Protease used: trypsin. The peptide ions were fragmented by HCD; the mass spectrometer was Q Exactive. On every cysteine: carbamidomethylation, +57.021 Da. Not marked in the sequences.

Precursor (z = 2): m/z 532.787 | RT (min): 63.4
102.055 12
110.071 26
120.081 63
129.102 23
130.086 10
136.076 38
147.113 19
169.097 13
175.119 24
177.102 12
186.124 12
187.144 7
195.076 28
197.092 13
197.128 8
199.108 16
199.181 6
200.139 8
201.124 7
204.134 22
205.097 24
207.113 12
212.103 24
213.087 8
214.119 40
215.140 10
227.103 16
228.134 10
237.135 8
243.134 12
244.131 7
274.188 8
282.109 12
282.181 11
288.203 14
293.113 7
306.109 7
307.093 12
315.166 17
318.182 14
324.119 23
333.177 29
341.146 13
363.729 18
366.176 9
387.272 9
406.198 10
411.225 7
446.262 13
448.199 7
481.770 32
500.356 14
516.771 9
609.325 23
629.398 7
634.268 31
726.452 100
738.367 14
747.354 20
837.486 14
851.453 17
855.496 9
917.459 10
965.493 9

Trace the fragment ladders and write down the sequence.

Given a precursor m/z of 532.787 and a charge of 2+, the neutral mass equals 1063.559 Da.

The y ions, taken from the C-terminus, build up from water plus a proton (19.018):
y1 147.113: +128.095 = K
y2 204.134: +57.021 = G
y3 333.177: +129.043 = E
y4 446.262: +113.085 = L/I
y5 609.325: +163.063 = Y
y6 738.367: +129.042 = E
y7 851.453: +113.086 = L/I
y8 965.493: +114.040 = N
Remaining mass between the last y ion and MH+: 99.07 = V

The match is the peptide VNLEYLEGK. Its calculated mass is 1063.555 Da. These steps cannot tell L from I.

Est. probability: 0.99
Labelled peaks:
b2: 214.12
Y immonium: 136.08
y3: 333.18
y1-H2O: 129.10
y5: 609.33
y2: 204.13
y1: 147.11
y7: 851.45
y3-H2O: 315.17
y6: 738.37
y4: 446.26
b2-NH3: 197.09
a2: 186.12
E immonium: 102.06
int LEY: 406.20
y1-NH3: 130.09
y8: 965.49